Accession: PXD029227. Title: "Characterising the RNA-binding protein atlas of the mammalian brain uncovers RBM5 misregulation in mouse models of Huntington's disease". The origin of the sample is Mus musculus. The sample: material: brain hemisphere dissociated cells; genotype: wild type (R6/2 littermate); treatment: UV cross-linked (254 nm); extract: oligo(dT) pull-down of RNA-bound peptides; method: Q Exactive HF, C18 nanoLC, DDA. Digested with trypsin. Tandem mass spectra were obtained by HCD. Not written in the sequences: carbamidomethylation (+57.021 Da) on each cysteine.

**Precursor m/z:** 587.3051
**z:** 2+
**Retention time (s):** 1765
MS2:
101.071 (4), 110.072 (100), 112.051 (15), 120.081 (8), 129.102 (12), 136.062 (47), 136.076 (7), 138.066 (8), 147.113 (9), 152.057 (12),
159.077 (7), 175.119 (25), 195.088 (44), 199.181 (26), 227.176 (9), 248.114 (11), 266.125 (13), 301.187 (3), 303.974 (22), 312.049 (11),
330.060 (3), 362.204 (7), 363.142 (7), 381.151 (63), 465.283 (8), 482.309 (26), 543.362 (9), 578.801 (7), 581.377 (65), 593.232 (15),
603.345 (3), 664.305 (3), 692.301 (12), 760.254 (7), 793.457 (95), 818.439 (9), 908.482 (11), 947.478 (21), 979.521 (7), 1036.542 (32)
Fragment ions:
110.072,H immonium
175.119,y1
195.088,b2
248.114,b3-H2O
266.125,b3
363.142,b4-H2O
381.151,b4
465.283,y4-NH3
482.309,y4
581.377,y5
593.232,b6
664.305,a7
692.301,b7
793.457,y7
908.482,y8
979.521,y9
1036.542,y10
Peptide candidates:
#1 HGADPDVPPLR (99%)
Modifications: none | Elemental formula: C51H80N16O16 | Monoisotopic mass: 1172.5938 Da | Matched intensity: 67% | Backbone bonds with an ion: 7 of 10 | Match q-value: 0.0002 | Precursor neutral mass: 1172.596 Da